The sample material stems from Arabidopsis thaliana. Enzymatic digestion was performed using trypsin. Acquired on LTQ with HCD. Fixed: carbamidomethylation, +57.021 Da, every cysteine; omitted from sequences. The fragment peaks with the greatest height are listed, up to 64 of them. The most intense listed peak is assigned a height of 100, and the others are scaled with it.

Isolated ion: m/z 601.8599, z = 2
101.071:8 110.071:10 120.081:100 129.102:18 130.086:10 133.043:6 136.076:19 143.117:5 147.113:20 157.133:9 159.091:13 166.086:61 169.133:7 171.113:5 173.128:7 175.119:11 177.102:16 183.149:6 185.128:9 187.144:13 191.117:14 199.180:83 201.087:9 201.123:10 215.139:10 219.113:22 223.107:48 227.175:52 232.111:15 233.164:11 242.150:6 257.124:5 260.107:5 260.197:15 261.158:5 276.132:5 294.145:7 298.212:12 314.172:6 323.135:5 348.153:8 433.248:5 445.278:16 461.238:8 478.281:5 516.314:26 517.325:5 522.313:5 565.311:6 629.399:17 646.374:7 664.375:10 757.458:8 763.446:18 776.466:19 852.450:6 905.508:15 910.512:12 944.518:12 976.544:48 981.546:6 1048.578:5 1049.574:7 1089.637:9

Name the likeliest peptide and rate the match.
ILAEFIAGQLK
Conf.: high

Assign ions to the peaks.
147.113 y1, 260.197 y2, 445.278 y4, 516.314 y5, 629.399 y6, 776.466 y7, 905.508 y8, 976.544 y9, 1089.637 y10, 227.175 b2, 298.212 b3, 129.102 y1-18, 130.086 y1-17, 199.180 a2, 157.133 int(LA-28), 185.128 int(LA), 201.087 int(AE), 233.164 int(FI-28), 242.150 int(QL), 257.124 int(AGQ), 261.158 int(FI), 314.172 int(LAE), 348.153 int(AEF), 461.238 int(LAEF), 101.071 imm. Q, 120.081 imm. F

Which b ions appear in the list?
b2 and b3.

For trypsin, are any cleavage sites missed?
Count: 0.

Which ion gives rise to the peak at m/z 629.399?
The m/z 629.399 peak is y6, meaning the last 6 residues (IAGQLK), charge 1+.

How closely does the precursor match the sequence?
Error in ppm: -1.5 (calculated m/z 601.8608).